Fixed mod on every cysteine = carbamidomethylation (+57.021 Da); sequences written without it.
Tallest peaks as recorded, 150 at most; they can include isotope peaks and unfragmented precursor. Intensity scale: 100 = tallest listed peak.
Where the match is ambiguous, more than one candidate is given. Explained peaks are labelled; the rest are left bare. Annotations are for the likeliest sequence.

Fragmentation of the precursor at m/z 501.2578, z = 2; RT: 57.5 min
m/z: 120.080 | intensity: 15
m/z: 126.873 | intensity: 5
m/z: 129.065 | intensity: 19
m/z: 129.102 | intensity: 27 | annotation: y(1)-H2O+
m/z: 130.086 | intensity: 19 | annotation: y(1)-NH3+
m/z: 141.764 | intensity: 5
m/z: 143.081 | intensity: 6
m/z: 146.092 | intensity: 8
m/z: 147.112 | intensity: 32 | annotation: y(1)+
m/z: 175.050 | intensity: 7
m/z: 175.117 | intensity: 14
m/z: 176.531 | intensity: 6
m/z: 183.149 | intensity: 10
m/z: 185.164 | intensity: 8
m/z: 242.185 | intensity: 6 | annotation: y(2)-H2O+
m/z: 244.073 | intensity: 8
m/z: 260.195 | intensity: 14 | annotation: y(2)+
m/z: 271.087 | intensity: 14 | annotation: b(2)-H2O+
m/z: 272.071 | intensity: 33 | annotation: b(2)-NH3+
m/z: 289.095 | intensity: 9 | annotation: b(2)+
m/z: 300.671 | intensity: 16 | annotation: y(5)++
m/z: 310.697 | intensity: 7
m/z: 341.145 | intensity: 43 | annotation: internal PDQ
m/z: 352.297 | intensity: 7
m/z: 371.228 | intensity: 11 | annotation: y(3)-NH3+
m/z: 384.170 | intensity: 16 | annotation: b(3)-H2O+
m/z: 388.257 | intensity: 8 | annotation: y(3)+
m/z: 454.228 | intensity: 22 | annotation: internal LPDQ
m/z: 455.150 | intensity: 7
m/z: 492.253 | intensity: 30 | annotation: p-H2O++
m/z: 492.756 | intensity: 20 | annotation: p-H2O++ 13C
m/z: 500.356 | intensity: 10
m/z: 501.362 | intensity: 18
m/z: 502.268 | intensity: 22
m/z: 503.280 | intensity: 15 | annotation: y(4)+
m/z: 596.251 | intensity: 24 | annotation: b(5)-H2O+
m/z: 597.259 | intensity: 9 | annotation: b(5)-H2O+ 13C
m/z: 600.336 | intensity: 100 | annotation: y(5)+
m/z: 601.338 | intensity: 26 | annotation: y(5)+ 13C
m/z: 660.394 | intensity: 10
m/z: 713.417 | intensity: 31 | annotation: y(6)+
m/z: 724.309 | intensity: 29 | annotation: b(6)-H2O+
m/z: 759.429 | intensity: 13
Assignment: QCLPDQLK (confidence 99%)
Formula: C42H72N12O14S; Calculated mass: 1000.5012 Da; Mass error: -0.1 ppm; Explained intensity: 73%; Protein's organism: Homo sapiens; Observed mass: 1000.501 Da; Residues the ladder does not order: Q1-C2

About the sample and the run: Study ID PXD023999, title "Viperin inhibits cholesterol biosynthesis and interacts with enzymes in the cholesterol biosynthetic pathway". The sample was sourced from Homo sapiens. Experimental condition: strain: HEK293T; material: cells; genotype: 3x-FLAG empty vector; treatment: anti-FLAG pull-down; extract: anti-FLAG immunoprecipitation. Cleaved with trypsin. Spectra from Orbitrap Fusion, fragmentation method HCD.